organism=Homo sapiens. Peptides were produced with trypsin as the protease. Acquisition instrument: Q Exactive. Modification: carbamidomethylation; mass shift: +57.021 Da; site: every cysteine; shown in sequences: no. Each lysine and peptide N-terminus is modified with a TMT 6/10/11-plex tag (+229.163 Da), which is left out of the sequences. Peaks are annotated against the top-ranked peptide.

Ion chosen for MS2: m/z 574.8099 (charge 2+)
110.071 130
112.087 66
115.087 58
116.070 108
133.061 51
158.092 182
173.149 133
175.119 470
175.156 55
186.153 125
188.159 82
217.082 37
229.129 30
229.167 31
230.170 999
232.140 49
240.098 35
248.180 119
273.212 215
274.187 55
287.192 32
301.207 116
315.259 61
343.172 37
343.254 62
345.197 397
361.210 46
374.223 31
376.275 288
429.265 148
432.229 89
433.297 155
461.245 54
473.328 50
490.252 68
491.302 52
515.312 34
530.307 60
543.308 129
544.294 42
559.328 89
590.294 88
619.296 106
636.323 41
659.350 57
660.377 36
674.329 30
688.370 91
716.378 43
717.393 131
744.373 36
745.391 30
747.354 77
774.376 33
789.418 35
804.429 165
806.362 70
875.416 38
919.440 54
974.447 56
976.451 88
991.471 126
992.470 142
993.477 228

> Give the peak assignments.
mz,ion
175.119,y1+
461.245,y4+
590.294,y5+
806.362,y7+
343.254,b1+
559.328,b3+
688.370,b4+
789.418,b5+
158.092,y1-NH3+
229.129,y2-NH3+
343.172,y3-NH3+
315.259,a1+
660.377,a4+
112.087,immonium R-NH3
230.170,tag ion

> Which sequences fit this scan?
{"ISEETNAR": 0.98}

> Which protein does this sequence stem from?
Structural maintenance of chromosomes protein 6 (SMC6, Q96SB8), residues 335 to 342.

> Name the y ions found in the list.
y1, y4, y5 and y7.

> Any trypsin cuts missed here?
No missed cleavages.